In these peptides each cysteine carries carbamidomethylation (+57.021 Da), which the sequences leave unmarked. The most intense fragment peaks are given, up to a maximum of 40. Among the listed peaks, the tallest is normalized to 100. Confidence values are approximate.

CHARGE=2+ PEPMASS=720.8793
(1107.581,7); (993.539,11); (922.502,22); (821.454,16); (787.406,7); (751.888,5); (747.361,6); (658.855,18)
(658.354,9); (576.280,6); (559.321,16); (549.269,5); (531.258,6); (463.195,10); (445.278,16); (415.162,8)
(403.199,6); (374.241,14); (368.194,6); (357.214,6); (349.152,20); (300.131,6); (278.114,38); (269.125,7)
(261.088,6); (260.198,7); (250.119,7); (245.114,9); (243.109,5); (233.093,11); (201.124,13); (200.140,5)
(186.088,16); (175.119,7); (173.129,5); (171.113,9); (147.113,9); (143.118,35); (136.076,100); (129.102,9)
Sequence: GIYNATVYNANIK, 99%
Molecular formula: C65H101N17O20 | Calculated mass: 1439.7409 Da | Share of listed intensity explained: 75% | Backbone bonds with an ion: 10 of 12 | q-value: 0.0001 | Organism: Fusobacterium nucleatum | Order taken from the database: G1-I2, V7-Y8
Assignments: 129.102 [y1-H2O], 136.076 [Imm-Y], 143.118 [a2], 147.113 [y1], 171.113 [b2], 173.129 [internal TV-CO], 186.088 [internal NA], 201.124 [internal TV], 250.119 [internal YN-CO], 260.198 [y2], 278.114 [internal YN], 300.131 [internal NAN], 349.152 [internal YNA], 357.214 [y3-NH3], 374.241 [y3], 445.278 [y4], 463.195 [internal YNAN], 559.321 [y5], 821.454 [y7], 922.502 [y8], 993.539 [y9], 1107.581 [y10]

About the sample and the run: The sample comes from Fusobacterium nucleatum subsp. nucleatum ATCC 23726. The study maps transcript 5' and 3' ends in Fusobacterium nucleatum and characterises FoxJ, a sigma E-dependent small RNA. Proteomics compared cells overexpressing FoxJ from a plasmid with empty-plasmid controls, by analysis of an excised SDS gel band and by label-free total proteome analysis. Gel band excision with in-gel trypsin digestion, or reduction/alkylation, acetone precipitation, Lys-C/trypsin digestion of total protein; nanoLC-MS/MS on Orbitrap Fusion ETD with EASY-nLC 1000; MaxQuant label-free quantification. Sample details: strain: ATCC 23726; material: cells; genome: NZ_CP028109.1. Proteins were digested with trypsin. The fragmentation method was HCD, and the measurements were made on Orbitrap Fusion.